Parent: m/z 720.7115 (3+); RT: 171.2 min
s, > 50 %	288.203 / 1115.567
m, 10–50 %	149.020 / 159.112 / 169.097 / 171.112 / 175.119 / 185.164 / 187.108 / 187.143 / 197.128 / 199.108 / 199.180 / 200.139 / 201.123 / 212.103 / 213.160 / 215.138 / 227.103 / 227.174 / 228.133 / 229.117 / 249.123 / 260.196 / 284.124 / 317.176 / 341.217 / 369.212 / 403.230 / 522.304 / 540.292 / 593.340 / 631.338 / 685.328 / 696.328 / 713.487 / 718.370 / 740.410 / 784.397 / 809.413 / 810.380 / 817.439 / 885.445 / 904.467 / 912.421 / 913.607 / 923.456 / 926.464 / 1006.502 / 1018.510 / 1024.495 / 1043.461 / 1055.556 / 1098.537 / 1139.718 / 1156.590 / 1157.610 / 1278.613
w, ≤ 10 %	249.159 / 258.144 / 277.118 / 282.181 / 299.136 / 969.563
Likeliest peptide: SVLSVIDPAYPNSVSLDDIR
Match confidence: near certain, 99%
Alternative assignments: none
Mass error: +0.8 ppm; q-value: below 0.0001; Protein: T-complex protein 1 subunit delta (G4VHD9); Location: 188-207; Stretches of unproven order: S1-V2, L3-A9, L16-D17
Identified fragments: y1 175.119; y2 288.203; y3 403.230; y5 631.338; y6 718.370; y7 817.439; y8 904.467; y9 1018.510; y10 1115.567; y11 1278.613; b2 187.108; y10-NH3 1098.537; b2-H2O 169.097; b3-H2O 282.181; b4-H2O 369.212; a2 159.112; int. DPA 284.124; int. PNS 299.136

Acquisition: Derived from Schistosoma mansoni. Recorded for this sample: material: male posterior third (back end); time: adult, 45 days after mouse infection; sex: male. Digestion: trypsin.